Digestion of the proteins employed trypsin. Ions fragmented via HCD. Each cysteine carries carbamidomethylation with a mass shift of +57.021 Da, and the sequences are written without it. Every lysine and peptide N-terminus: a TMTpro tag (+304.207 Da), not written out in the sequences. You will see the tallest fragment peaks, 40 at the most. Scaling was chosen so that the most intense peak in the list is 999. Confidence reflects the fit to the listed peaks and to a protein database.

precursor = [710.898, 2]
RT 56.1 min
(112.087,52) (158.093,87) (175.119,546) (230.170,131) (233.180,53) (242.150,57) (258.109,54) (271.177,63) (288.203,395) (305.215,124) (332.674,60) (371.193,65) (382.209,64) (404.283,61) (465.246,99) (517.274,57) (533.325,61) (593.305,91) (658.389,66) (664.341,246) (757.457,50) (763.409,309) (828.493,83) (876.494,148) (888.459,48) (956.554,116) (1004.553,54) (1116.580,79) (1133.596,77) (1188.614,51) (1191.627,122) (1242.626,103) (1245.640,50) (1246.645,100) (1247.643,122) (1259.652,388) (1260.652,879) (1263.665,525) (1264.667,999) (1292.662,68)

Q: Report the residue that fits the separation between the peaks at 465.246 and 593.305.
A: The peaks are 128.059 apart, matching glutamine (Q) with residue mass 128.059.

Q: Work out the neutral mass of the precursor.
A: First m/z − 1.00728, then × 2: 1419.781 Da.

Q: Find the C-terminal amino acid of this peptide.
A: Arginine (R).

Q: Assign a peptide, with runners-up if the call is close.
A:
  CQAVIQELR [secure, 99%]

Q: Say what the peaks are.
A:
112.087,R-NH3 immonium
158.093,y1-NH3
175.119,y1
271.177,y2-NH3
288.203,y2
305.215,cleaved tag
371.193,int(IQE)
465.246,b1
593.305,b2
658.389,y5
664.341,b3
757.457,y6
763.409,b4
828.493,y7
876.494,b5
956.554,y8
1004.553,b6
1133.596,b7